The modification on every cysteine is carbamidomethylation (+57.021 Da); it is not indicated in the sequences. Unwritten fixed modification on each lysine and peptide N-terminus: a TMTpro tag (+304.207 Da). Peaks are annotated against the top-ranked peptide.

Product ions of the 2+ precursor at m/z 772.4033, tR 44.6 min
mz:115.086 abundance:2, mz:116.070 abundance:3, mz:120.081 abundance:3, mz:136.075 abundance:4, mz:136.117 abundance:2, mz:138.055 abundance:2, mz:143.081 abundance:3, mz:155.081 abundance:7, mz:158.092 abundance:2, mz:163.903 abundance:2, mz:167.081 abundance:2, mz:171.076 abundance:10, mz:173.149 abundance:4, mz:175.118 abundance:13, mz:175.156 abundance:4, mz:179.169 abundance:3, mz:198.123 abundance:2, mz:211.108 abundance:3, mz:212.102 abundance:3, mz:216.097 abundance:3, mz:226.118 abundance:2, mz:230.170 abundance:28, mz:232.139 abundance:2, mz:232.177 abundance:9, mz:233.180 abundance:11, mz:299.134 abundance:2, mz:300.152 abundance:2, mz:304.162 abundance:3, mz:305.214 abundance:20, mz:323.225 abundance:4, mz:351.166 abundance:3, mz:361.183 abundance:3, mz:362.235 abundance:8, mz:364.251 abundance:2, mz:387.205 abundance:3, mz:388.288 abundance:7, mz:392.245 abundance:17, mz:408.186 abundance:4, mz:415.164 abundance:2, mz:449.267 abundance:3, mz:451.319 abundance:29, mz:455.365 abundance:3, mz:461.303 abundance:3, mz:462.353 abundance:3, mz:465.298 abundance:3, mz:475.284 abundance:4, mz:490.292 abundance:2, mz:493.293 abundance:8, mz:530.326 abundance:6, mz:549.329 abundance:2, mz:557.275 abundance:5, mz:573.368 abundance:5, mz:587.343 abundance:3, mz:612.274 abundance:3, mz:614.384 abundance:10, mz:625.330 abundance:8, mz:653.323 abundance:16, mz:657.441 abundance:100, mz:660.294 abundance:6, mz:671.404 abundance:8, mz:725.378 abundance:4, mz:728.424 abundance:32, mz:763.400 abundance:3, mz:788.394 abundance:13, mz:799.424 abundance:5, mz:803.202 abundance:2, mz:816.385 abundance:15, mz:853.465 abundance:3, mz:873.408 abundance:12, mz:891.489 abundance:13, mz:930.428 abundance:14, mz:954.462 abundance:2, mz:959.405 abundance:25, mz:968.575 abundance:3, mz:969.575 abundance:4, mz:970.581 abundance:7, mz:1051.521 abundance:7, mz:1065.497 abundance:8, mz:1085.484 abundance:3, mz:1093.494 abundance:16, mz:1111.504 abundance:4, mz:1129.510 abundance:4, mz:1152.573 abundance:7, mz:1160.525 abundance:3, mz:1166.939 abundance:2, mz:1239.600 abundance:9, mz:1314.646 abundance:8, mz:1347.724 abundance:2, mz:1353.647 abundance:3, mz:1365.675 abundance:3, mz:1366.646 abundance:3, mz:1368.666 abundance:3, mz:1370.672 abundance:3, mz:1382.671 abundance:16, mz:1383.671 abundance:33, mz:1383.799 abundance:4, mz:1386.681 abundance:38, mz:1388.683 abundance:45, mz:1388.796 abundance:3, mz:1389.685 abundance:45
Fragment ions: y4 728.424 | y1 451.319 | whole tag 305.214 | b1 392.245 | b7 1093.494 | b3 653.323 | b4 816.385 | b6 930.428 | y5 891.489 | a4 788.394 | b5 873.408 | y2 614.384 | b2 493.293 | y3 671.404 | a7 1065.497 | a3 625.330 | y7 1152.573 | y6 1051.521 | immonium Y 136.075 | b2-H2O 475.284 | prec-H2O(2+) 763.400 | a2 465.298 | a1 364.251
Ranked matches:
1) STCYGGYK: very strong, 99%
Modified residues: only the fixed ones; Formula: C56[13C]14H108N12[15N]4O20S; Cleavages seen: 7 of 7; Source protein: Fibrillin-1 (FBN1, P35555); Location: 659-666; Species: Homo sapiens; Neutral mass: 1542.792 Da; Order not fixed by the main ion series: none

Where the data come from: The sample comes from Homo sapiens. The protease here was trypsin. Measured on Orbitrap Exploris 480 (HCD).